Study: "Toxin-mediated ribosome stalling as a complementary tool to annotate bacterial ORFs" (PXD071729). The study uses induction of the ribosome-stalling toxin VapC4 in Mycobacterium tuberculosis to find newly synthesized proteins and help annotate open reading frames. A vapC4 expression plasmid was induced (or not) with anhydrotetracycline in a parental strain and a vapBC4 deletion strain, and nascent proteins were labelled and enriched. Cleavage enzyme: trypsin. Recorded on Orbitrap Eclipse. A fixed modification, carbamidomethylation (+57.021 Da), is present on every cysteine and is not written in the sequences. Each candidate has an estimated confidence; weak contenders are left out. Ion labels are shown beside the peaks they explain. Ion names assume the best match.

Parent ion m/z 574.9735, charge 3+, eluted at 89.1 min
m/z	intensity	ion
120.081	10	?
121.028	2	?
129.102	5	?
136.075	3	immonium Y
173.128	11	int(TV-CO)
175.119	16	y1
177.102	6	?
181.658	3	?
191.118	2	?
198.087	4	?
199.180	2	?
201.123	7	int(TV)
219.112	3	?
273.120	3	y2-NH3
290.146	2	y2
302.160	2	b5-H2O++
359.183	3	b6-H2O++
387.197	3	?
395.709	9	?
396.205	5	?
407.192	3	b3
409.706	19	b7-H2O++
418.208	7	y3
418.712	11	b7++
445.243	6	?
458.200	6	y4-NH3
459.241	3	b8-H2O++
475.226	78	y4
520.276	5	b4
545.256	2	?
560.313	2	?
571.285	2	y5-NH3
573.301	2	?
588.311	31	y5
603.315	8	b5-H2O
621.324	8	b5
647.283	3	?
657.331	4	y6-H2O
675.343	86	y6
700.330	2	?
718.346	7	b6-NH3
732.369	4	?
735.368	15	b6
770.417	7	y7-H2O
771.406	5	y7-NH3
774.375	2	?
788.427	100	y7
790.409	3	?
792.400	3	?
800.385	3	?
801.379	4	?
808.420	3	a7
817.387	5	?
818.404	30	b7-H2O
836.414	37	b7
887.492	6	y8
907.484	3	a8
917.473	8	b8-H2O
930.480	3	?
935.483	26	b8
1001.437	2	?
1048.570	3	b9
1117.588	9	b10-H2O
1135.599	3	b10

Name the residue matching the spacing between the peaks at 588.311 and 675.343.
They sit 87.032 apart, and that matches serine (S) (residue mass 87.032).

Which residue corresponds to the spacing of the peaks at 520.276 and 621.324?
The separation is 101.048, consistent with threonine (T) at residue mass 101.048.

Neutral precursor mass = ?
1721.899 Da [(m/z − 1.00728) × 3].

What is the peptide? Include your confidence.
KYDLTNTVLSLGQDR (99%)

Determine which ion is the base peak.
Identity of m/z 788.427: y7 - the last 7 residues (LSLGQDR), charge 1+.